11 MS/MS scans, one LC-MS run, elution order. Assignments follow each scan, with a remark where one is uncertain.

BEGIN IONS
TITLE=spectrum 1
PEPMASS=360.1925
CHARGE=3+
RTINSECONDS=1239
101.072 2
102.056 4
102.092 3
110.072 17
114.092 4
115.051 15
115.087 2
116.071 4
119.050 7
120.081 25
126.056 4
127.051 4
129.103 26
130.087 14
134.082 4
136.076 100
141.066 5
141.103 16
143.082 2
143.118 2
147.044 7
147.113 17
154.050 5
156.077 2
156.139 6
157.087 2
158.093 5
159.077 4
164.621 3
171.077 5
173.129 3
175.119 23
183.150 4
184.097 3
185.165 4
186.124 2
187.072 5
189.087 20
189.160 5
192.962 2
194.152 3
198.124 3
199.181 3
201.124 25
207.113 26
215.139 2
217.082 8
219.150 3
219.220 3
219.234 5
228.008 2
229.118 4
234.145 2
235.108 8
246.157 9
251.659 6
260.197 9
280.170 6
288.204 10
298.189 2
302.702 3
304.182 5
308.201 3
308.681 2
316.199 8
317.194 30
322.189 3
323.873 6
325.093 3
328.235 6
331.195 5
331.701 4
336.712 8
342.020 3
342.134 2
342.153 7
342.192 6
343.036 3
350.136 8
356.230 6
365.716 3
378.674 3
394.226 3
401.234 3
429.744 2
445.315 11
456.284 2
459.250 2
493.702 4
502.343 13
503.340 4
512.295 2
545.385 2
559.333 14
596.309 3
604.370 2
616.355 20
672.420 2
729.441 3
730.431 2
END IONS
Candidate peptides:
- YADLGK[+114.0429]AAR (prob. 0.99)
PTMs: a diglycine remnant of ubiquitin on K6 | Error: -1.0 ppm | Taxon: Homo sapiens
Peak identities: Y immonium = 136.076, y1-NH3 = 158.093, y1 = 175.119, a2 = 207.113, b2 = 235.108, y2 = 246.157, y4 2+ = 280.170, y5 2+ = 308.681, y3 = 317.194, b3 = 350.136, y4 = 559.333, y5 = 616.355, y6 = 729.441

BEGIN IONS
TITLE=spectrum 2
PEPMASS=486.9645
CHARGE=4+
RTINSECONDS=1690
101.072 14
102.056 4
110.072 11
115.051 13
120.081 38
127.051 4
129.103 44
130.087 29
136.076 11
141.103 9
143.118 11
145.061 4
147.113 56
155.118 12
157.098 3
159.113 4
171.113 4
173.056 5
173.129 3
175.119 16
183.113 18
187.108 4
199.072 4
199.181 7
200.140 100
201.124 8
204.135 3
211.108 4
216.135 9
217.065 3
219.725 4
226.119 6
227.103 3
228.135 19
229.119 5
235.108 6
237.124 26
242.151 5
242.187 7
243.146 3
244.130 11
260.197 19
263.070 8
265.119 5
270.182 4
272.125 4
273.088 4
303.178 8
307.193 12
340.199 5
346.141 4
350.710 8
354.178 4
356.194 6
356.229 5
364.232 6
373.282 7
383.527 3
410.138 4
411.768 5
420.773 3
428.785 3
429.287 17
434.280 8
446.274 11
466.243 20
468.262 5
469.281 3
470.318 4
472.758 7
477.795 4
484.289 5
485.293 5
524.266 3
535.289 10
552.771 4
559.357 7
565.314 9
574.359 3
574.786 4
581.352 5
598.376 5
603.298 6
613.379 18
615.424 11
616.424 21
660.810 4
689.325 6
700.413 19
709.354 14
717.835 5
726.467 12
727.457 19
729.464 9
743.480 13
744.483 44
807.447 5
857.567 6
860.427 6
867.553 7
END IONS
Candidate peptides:
- M[+15.9949]N[+0.9840]FTGGDTC[+57.0215]HK[+114.0429]VYQR (prob. 0.90)
PTMs: oxidation on M1, deamidation on N2, carbamidomethylation on C9 and a diglycine remnant of ubiquitin on K11 | Error: +1.8 ppm | Taxon: Homo sapiens
Peak identities: Q immonium = 101.072, H immonium = 110.072, F immonium = 120.081, Y immonium = 136.076, y1 = 175.119, b2-CH4SO = 199.072, b2 = 263.070, y2 = 303.178, b3-CH4SO = 346.141, b3 = 410.138, y3 = 466.243, y6 2+ = 472.758, y7 2+ = 552.771, y4 = 565.314, y8 2+ = 603.298, y9 2+ = 660.810, y10 2+ = 689.325, y11 2+ = 717.835, y5 = 807.447

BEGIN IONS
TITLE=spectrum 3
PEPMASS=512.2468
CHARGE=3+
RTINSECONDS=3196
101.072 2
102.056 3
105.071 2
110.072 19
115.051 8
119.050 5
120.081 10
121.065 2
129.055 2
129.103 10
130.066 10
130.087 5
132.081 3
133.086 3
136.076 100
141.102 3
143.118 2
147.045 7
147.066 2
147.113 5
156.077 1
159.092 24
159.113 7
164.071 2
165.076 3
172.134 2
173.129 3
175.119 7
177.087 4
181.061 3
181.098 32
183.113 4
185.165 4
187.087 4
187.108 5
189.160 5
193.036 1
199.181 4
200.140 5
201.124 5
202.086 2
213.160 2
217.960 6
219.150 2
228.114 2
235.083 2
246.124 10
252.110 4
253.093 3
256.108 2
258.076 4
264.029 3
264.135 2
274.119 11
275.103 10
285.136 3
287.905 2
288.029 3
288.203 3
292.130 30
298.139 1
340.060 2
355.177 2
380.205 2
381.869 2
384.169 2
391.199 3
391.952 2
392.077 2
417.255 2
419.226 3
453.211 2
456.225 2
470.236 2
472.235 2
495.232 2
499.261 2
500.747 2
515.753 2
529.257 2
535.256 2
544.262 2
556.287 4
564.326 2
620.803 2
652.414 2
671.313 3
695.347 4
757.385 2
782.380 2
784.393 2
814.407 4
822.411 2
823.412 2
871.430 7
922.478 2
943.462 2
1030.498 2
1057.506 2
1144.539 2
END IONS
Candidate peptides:
- YQVSWSLDHK[+114.0429]SA (prob. 0.99)
PTMs: a diglycine remnant of ubiquitin on K10 | Error: -1.7 ppm | Taxon: Homo sapiens
Peak identities: Q immonium = 101.072, H immonium = 110.072, Y immonium = 136.076, W immonium = 159.092, int VS-CO = 159.113, int SL-CO = 173.129, y2 = 177.087, int SL-H2O = 183.113, int VS = 187.108, int SL = 201.124, int DH = 253.093, a2 = 264.135, b2-H2O = 274.119, b2-NH3 = 275.103, b2 = 292.130, int HK[+114.0429] = 380.205, b3 = 391.199, y3 = 419.226, int SLDH = 453.211, int DHK[+114.0429] = 495.232, y8 2+ = 529.257, y4 = 556.287, y5 = 671.313, y6 = 784.393, y7 = 871.430, y8 = 1057.506, y9 = 1144.539

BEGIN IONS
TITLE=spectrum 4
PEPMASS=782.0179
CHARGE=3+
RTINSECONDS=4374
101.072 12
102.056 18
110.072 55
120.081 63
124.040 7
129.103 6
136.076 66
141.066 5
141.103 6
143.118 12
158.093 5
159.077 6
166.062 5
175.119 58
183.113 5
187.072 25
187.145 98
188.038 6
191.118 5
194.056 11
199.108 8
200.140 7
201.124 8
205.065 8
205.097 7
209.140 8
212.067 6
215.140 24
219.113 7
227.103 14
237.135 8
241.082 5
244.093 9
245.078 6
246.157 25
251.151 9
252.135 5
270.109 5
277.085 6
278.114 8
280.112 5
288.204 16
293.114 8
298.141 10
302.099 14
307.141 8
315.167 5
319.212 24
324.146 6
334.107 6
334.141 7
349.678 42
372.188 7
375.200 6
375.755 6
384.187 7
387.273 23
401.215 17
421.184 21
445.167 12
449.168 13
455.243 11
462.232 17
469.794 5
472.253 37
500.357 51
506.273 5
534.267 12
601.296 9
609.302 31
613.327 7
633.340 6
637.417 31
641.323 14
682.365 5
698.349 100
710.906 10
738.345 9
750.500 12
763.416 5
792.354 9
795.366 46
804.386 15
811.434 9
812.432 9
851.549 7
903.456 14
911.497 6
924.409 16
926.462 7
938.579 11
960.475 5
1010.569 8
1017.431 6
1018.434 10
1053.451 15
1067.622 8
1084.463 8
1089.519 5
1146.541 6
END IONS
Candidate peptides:
- K[+114.0429]EDGTFYEFGEDIPEAPER isolated at M+1 (prob. 0.99)
PTMs: a diglycine remnant of ubiquitin on K1 | Taxon: Homo sapiens
Peak identities: E immonium = 102.056, F immonium = 120.081, Y immonium = 136.076, y1-NH3 = 158.093, y1 = 175.119, int PEA = 298.141, int EDG = 302.099, int EFG = 334.141, y6 2+ = 349.678, b2 = 372.188, y3-NH3 = 384.187, y3 = 401.215, int FGED = 449.168, y4 = 472.253, y5 = 601.296, y6 = 698.349, b6 = 792.354, y7 = 811.434, y7 isotope = 812.432, y8 = 926.462, b8 = 1084.463

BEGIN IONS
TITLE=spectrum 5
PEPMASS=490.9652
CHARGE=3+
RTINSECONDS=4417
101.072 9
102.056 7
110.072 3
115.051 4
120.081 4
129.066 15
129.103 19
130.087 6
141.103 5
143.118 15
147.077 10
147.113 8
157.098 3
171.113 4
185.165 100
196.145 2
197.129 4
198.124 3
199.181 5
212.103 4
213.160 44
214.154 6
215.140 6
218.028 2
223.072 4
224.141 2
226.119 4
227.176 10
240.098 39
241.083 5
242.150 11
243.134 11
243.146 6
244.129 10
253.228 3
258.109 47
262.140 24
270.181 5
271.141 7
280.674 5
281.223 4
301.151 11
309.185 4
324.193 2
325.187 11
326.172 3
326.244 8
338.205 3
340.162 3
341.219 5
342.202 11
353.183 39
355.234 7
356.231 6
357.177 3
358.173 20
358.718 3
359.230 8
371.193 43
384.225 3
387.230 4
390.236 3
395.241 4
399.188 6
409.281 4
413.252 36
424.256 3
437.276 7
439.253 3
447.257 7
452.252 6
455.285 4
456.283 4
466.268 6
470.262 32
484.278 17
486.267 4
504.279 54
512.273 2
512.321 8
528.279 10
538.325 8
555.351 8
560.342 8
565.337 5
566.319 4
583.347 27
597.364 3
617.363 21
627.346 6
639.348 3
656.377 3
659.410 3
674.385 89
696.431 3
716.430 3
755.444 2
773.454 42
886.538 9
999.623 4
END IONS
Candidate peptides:
- VIEQLLVGLK[+114.0429]DK isolated at M+2 (prob. 0.99)
PTMs: a diglycine remnant of ubiquitin on K10 | Taxon: Homo sapiens
Peak identities: Q immonium = 101.072, E immonium = 102.056, y1-H2O = 129.103, y1-NH3 = 130.087, int GL-CO = 143.118, y1 = 147.113, int VG = 157.098, int GL = 171.113, a2 = 185.165, int LL-CO = 199.181, b2 = 213.160, int QL-CO = 214.154, int IE-CO = 215.140, int LL = 227.176, int EQ-H2O = 240.098, int QL = 242.150, int IE = 243.134, y2-H2O = 244.129, int EQ = 258.109, y2 = 262.140, int LVG = 270.181, y4 2+ = 309.185, b3-H2O = 324.193, int LLV = 326.244, b3 = 342.202, int IEQ-H2O = 353.183, int QLL = 355.234, int LK[+114.0429] = 356.231, int K[+114.0429]D = 358.173, int IEQ = 371.193, y6 2+ = 387.230, int GLK[+114.0429] = 413.252, b4-H2O = 452.252, b4 = 470.262, int IEQL = 484.278, y3-H2O = 486.267, y3 = 504.279, int VGLK[+114.0429] = 512.321, int GLK[+114.0429]D = 528.279, a5 = 555.351, b5-H2O = 565.337, b5-NH3 = 566.319, b5 = 583.347, y4 = 617.363, y5-H2O = 656.377, y5 = 674.385, b6 = 696.431, y6-H2O = 755.444, y6 = 773.454, y7 = 886.538, y8 = 999.623

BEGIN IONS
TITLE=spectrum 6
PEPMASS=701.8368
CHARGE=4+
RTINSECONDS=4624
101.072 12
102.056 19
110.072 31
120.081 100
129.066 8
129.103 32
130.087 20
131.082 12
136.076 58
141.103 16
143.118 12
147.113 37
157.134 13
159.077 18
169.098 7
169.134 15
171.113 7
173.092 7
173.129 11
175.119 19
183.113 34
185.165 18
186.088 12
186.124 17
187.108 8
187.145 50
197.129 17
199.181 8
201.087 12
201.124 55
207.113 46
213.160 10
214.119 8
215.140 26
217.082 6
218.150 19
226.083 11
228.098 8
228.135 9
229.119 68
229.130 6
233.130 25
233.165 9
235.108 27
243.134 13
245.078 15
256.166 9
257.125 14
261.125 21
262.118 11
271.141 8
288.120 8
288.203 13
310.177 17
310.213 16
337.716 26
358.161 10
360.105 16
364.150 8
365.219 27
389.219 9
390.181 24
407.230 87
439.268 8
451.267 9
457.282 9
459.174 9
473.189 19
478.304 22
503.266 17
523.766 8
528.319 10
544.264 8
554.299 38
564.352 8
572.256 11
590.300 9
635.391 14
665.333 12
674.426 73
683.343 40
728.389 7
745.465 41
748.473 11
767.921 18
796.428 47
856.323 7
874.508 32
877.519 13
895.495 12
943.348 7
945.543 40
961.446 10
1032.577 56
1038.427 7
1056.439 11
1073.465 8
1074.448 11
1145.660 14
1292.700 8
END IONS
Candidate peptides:
- EN[+0.9840]QNHSYSLK[+114.0429]SSASFNVIEFPYK (prob. 0.70)
- ENQN[+0.9840]HSYSLK[+114.0429]SSASFNVIEFPYK (prob. 0.15)
Taxon: Homo sapiens
Peak identities (top candidate): Q immonium = 101.072, a1 = 102.056, H immonium = 110.072, F immonium = 120.081, y1-H2O = 129.103, y1-NH3 = 130.087, Y immonium = 136.076, y1 = 147.113, a2 = 217.082, b2 = 245.078, y2 = 310.177, y3-H2O = 389.219, y3 = 407.230, y4 = 554.299, y5-H2O = 665.333, y5 = 683.343, y6 = 796.428, b7-H2O = 856.323, y7 = 895.495, b8-H2O = 943.348, b9-H2O = 1056.439, b9 = 1074.448

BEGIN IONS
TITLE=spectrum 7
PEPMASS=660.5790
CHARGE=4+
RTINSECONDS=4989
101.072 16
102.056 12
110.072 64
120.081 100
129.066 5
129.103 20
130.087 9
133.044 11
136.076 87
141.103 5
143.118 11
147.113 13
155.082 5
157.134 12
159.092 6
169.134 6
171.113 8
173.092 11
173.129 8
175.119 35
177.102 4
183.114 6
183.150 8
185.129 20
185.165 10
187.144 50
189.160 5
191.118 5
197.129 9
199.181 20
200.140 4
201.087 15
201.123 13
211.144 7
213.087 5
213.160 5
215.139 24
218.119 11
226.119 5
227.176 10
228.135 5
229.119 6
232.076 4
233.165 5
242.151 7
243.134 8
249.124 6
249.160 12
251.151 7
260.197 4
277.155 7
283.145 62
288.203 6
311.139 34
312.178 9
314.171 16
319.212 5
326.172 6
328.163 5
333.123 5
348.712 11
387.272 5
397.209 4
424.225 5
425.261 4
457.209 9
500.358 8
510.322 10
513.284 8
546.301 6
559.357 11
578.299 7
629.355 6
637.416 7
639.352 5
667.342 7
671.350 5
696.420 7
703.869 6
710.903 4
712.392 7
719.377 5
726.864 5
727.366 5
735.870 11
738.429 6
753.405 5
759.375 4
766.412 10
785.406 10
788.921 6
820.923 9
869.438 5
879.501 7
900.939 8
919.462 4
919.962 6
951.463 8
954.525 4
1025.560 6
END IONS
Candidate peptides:
- FYIAELTC[+57.0215]AVESVHK[+114.0429]M[+15.9949]GFIHR isolated at M+1 (prob. 0.98)
PTMs: carbamidomethylation on C8, a diglycine remnant of ubiquitin on K15 and oxidation on M16 | Taxon: Homo sapiens
Peak identities: E immonium = 102.056, H immonium = 110.072, F immonium = 120.081, C(cam) immonium = 133.044, Y immonium = 136.076, int AV-CO = 143.118, int IA-CO = 157.134, int AV = 171.113, int AE-CO = 173.092, y1 = 175.119, int IA = 185.129, int LT-CO = 187.144, int LT-H2O = 197.129, int AE = 201.087, int VE-CO = 201.123, int LT = 215.139, int VE = 229.119, int C[+57.0215]A = 232.076, int EL = 243.134, int YI-CO = 249.160, int IH = 251.151, int YI = 277.155, a2 = 283.145, b2 = 311.139, y2 = 312.178, int IAE = 314.171, int TC[+57.0215]A = 333.123, b3 = 424.225, y3 = 425.261, y8-CH4SO 2+ = 546.301, y8 2+ = 578.299, y5 = 629.355, y10-CH4SO 2+ = 639.352, y10 2+ = 671.350, y11-CH4SO 2+ = 703.869, y6-CH4SO = 712.392, b6-H2O = 719.377, y11-H2O 2+ = 726.864, y11-NH3 2+ = 727.366, y11 2+ = 735.870, y12-CH4SO 2+ = 753.405, y12 2+ = 785.406, y13-CH4SO 2+ = 788.921, y13 2+ = 820.923, y14 2+ = 900.939, y15-CH4SO 2+ = 919.462, y15-CH4SO 2+ isotope = 919.962, y15 2+ = 951.463, y7-CH4SO = 954.525

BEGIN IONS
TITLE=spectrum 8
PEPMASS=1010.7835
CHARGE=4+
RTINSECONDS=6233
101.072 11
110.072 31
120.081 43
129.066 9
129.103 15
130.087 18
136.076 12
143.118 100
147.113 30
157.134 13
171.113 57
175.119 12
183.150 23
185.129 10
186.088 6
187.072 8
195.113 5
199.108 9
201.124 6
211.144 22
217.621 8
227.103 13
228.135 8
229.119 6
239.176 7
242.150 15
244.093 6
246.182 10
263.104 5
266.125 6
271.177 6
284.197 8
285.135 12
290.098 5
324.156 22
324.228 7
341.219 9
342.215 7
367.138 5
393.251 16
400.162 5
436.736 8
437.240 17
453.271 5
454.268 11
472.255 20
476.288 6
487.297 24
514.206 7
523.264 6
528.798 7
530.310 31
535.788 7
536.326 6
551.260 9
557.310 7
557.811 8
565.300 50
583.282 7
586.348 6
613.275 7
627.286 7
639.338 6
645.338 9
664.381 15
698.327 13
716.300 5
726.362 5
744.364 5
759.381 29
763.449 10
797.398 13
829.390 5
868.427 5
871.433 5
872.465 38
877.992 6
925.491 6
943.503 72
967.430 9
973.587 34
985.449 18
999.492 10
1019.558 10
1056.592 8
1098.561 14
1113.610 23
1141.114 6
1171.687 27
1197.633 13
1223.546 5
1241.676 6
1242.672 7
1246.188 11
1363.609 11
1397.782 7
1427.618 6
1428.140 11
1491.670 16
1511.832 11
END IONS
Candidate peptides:
- VEN[+0.9840]GSETGPLPPELQPLLEGEVK[+114.0429]GGPEPTPLVQTFLR (prob. 0.70)
- VENGSETGPLPPELQPLLEGEVK[+114.0429]GGPEPTPLVQTFLR isolated at M+1 (prob. 0.20)
A deamidated peptide is hard to tell from a heavier isotope of the unmodified one.
Taxon: Homo sapiens
Peak identities (top candidate): Q immonium = 101.072, F immonium = 120.081, y1 = 175.119, a2 = 201.124, b2 = 229.119, y2-NH3 = 271.177, y8 2+ = 487.297, y4 = 536.326, y10 2+ = 586.348, y5 = 664.381, y6 = 763.449, y8 = 973.587, b10 = 985.449, y20 2+ = 1141.114, y10 = 1171.687, y22 2+ = 1246.188, y12 = 1397.782, y14 = 1511.832

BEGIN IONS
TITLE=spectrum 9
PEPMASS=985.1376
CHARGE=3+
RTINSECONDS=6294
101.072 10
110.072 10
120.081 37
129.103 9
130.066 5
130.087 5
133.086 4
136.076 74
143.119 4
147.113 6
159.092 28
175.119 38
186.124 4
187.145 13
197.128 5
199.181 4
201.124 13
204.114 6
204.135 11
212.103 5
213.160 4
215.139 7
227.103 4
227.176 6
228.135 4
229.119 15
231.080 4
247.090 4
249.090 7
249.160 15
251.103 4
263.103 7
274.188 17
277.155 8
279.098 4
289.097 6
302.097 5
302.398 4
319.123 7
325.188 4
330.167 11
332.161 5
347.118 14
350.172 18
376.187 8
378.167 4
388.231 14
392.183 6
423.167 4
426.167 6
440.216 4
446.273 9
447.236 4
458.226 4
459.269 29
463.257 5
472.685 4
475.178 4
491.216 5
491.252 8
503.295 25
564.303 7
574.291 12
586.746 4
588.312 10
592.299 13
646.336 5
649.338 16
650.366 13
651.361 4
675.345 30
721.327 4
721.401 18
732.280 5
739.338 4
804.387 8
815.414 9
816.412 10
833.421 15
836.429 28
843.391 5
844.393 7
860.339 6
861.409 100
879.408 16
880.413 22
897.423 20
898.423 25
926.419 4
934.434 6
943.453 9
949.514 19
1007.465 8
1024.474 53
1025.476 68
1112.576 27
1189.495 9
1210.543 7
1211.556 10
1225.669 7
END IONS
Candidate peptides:
- WC[+57.0215]QGAEGATLDIFDYIYIDAFGK[+114.0429]GK isolated at M+1 (prob. 0.99)
PTMs: carbamidomethylation on C2 and a diglycine remnant of ubiquitin on K23 | Taxon: Homo sapiens
Peak identities: Q immonium = 101.072, F immonium = 120.081, y1-H2O = 129.103, y1-NH3 = 130.087, Y immonium = 136.076, y1 = 147.113, W immonium = 159.092, y2-H2O = 186.124, y2 = 204.135, a2 = 319.123, int TLD = 330.167, b2 = 347.118, int DIF = 376.187, int DYI = 392.183, int FDY = 426.167, y3 = 446.273, int FGK[+114.0429] = 447.236, b3 = 475.178, int DIFD = 491.216, y4 = 503.295, y5 = 650.366, y6 = 721.401, b6 = 732.280, y7 = 836.429, b8 = 860.339, y8 = 949.514, y9 = 1112.576, b11 = 1189.495, y10 = 1225.669

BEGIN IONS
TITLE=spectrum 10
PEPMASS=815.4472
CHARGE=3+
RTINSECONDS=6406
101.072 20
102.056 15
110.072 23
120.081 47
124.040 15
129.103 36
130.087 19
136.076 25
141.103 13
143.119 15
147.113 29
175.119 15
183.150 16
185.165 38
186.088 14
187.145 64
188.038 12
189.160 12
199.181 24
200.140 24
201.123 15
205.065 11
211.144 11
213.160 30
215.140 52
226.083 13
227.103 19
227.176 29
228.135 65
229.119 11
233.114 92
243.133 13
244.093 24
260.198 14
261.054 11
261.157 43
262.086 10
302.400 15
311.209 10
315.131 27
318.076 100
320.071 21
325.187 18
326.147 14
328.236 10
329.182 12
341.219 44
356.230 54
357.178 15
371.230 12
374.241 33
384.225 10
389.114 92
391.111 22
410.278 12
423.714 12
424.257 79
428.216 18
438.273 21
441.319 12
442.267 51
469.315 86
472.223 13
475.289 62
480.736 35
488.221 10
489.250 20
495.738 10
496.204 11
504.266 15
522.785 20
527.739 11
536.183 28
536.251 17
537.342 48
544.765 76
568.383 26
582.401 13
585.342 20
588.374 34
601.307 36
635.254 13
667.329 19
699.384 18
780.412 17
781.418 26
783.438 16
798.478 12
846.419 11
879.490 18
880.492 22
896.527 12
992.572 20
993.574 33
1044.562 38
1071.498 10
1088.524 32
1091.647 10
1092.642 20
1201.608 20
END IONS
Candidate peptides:
- LPGGLFNM[+15.9949]NQLLANEIK[+114.0429]LLVD isolated at M+2 (prob. 0.90)
PTMs: oxidation on M8 and a diglycine remnant of ubiquitin on K17 | Taxon: Homo sapiens
Peak identities: Q immonium = 101.072, E immonium = 102.056, F immonium = 120.081, a2 = 183.150, b2 = 211.144, y2 = 233.114, b4 = 325.187, a5 = 410.278, b5 = 438.273, b6 = 585.342, b7 = 699.384, b8 = 846.419, b10-NH3 = 1071.498, b10 = 1088.524, b11 = 1201.608

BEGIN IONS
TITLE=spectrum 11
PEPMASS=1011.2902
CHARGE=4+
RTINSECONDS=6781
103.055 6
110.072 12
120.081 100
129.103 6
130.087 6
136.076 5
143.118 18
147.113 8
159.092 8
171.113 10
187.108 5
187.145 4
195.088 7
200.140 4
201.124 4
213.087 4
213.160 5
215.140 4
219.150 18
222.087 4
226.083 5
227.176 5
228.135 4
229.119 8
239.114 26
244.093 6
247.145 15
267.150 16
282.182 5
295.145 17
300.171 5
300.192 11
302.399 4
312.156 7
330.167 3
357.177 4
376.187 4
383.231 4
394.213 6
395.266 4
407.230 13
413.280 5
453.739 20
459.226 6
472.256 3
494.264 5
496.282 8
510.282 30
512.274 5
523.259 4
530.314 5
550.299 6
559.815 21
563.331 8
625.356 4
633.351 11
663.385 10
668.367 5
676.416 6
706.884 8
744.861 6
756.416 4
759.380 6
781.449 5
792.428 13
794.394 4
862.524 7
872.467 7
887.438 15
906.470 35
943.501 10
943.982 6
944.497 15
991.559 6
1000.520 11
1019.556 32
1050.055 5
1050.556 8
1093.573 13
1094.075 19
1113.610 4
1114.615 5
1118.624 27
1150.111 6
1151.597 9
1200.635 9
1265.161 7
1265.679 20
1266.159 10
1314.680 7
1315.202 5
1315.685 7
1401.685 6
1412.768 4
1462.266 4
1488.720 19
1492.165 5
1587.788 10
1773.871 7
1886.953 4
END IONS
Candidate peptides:
- THPTLLENLVFFVETISVILWVSSYC[+57.0215]ESVLRPYK isolated at M+2 (prob. 0.99)
PTMs: carbamidomethylation on C26 | Taxon: Homo sapiens
Peak identities: H immonium = 110.072, F immonium = 120.081, y1-H2O = 129.103, y1-NH3 = 130.087, Y immonium = 136.076, y1 = 147.113, W immonium = 159.092, int SV = 187.108, int TL-CO = 187.145, int NL-CO = 200.140, int IS = 201.124, int LV = 213.160, int TL = 215.140, int VF-CO = 219.150, int EN-H2O = 226.083, int LL = 227.176, int NL = 228.135, int VE = 229.119, b2 = 239.114, int EN = 244.093, int VF = 247.145, int FF-CO = 267.150, int ISV-H2O = 282.182, int FF = 295.145, int LW = 300.171, int ISV = 300.192, int VET-H2O = 312.156, int VET = 330.167, int LEN = 357.177, int FVE = 376.187, int VFF = 394.213, y3 = 407.230, int ISVI = 413.280, b8 2+ = 453.739, y8 2+ = 496.282, b9 2+ = 510.282, int FFVE = 523.259, int LRPY = 530.314, b5 = 550.299, b10 2+ = 559.815, y4 = 563.331, b11 2+ = 633.351, b6 = 663.385, int PTLLEN = 668.367, y5 = 676.416, b12 2+ = 706.884, y12 2+ = 744.861, b13 2+ = 756.416, b7 = 792.428, y13 2+ = 794.394, y7 = 862.524, y14 2+ = 887.438, b8 = 906.470, y15 2+ = 943.982, y8 = 991.559, y16 2+ = 1000.520, b9 = 1019.556, y17 2+ = 1050.055, y17 2+ isotope = 1050.556, y18 2+ = 1093.573, y18 2+ isotope = 1094.075, b10 = 1118.624, y19 2+ = 1150.111, y9 = 1151.597, y20 2+ = 1200.635, y21 2+ = 1265.161, y11 = 1401.685, b12 = 1412.768, y12 = 1488.720, y13 = 1587.788, y14 = 1773.871, y15 = 1886.953

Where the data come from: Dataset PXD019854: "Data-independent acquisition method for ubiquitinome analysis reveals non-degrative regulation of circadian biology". Species of origin: Homo sapiens. Sample details: strain: U2OS; material: cells; treatment: MG132 (proteasome inhibitor); dose: 10 µM; time: 4 h; medium: DMEM with 10% fetal bovine serum; extract: diGly (K-ε-GG) antibody enrichment; fraction: pool P2. Cleaved with trypsin. Acquisition: HCD on Q Exactive.